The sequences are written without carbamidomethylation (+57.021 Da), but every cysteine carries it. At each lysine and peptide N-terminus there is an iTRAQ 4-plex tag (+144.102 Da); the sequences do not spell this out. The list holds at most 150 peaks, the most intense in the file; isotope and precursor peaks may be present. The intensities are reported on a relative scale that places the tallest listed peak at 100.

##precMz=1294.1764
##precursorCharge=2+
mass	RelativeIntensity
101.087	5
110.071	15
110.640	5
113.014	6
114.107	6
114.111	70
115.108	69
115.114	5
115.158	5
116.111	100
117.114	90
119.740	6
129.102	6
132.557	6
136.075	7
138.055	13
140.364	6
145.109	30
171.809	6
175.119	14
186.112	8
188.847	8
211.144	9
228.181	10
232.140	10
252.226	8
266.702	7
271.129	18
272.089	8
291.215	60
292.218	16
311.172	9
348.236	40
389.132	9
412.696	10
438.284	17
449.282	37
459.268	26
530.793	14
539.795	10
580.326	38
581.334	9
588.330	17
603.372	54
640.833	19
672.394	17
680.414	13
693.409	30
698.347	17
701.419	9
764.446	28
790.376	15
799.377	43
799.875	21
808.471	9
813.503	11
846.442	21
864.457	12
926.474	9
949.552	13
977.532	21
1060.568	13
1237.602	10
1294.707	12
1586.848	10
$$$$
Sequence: KADCTITMADSDLLALMTGK (secure)
Formula: C101[13C]9H191N26[15N]3O35S3
Calculated mass: 2586.3433 Da
Precursor mass error: -1.9 ppm
Explained intensity: 68%
Bonds covered: 11 of 19
Source protein: Sterol carrier protein 2 (Scp2, P32020)
Taxon: Mus musculus
Measured neutral mass: 2586.338 Da
What each peak is: 114.107 -> reporter, 114.111 -> reporter, 115.108 -> reporter, 115.114 -> reporter, 116.111 -> reporter, 117.114 -> reporter, 145.109 -> whole tag, 291.215 -> y_1, 292.218 -> y_1 isotope, 348.236 -> y_2, 389.132 -> internal ADSD, 449.282 -> y_3, 580.326 -> y_4, 581.334 -> y_4 isotope, 588.330 -> y_10-NH3^2, 603.372 -> b_3, 693.409 -> y_5, 698.347 -> b_10^2, 764.446 -> y_6, 790.376 -> b_12-H2O^2, 799.377 -> b_12^2, 799.875 -> b_12^2 isotope, 846.442 -> b_5-H2O, 864.457 -> b_5, 977.532 -> b_6, 1060.568 -> b_7-H2O

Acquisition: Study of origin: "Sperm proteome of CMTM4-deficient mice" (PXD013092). Organism: Mus musculus. The digesting enzyme was trypsin. Measurements were performed with Q Exactive as the instrument.